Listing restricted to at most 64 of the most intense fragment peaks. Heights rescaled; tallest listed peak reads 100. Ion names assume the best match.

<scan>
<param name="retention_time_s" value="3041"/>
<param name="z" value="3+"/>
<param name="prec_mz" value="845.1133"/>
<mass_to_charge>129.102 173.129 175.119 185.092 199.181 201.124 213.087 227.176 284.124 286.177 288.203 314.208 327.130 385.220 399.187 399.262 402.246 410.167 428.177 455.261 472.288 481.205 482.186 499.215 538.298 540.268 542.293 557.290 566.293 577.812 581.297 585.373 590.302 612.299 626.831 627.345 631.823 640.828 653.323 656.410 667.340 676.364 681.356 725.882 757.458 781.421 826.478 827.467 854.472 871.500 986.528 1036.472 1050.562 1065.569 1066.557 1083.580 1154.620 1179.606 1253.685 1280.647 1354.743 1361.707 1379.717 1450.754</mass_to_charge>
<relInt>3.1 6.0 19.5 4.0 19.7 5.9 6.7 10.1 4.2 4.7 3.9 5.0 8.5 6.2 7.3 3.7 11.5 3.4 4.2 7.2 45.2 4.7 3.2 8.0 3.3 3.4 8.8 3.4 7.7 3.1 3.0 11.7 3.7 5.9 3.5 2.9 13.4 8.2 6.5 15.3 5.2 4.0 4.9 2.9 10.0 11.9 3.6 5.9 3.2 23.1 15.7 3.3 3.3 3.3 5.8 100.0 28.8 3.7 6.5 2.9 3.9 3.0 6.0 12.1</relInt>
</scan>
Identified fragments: 175.119 y1; 288.203 y2; 472.288 y4; 585.373 y5; 656.410 y6; 757.458 y7; 871.500 y8; 986.528 y9; 1083.580 y10; 542.293 y10^2; 1154.620 y11; 577.812 y11^2; 1253.685 y12; 627.345 y12^2; 1354.743 y13; 227.176 b2; 314.208 b3; 566.293 b5; 653.323 b6; 781.421 b7; 1050.562 b10; 1179.606 b11; 590.302 b11^2; 1280.647 b12; 640.828 b12^2; 1379.717 b13; 1450.754 b14; 725.882 b14^2; 455.261 y4-NH3; 854.472 y8-NH3; 1065.569 y10-H2O; 1066.557 y10-NH3; 581.297 b11-H2O^2; 631.823 b12-H2O^2; 1361.707 b13-H2O; 681.356 b13-H2O^2; 199.181 a2; 538.298 a5; 173.129 internal-LS-CO; 185.092 internal-PS; 201.124 internal-LS; 213.087 internal-PD; 284.124 internal-APD; 286.177 internal-TAI; 327.130 internal-PDN; 399.187 internal-PTAE; 428.177 internal-PDNT; 499.215 internal-PDNTA; 612.299 internal-PDNTAI
Best match: LLSDHSKPTAETVAPDNTAIPSLR
Confidence: 99%
Runners-up: none
Modifications: none
Chemical formula: C109H181N31O38
Precursor error: -0.1 ppm
Protein match: SPARC-like protein 1 (SPARCL1, Q14515)
Protein positions: 23-46
Residues the ladder does not order: D4-H5, P8-A10, P21-S22

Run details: The material is from Homo sapiens. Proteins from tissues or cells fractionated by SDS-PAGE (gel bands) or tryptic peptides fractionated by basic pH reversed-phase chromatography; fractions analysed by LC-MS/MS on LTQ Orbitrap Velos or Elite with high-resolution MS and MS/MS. The sample: clinical group: histologically normal; time: adult; material: frontal cortex; extract: basic reversed-phase peptide fractionation; method: basic reversed-phase fractionation, LTQ Orbitrap Elite; fraction: 11. The digesting enzyme was trypsin. MS/MS fragmentation: HCD.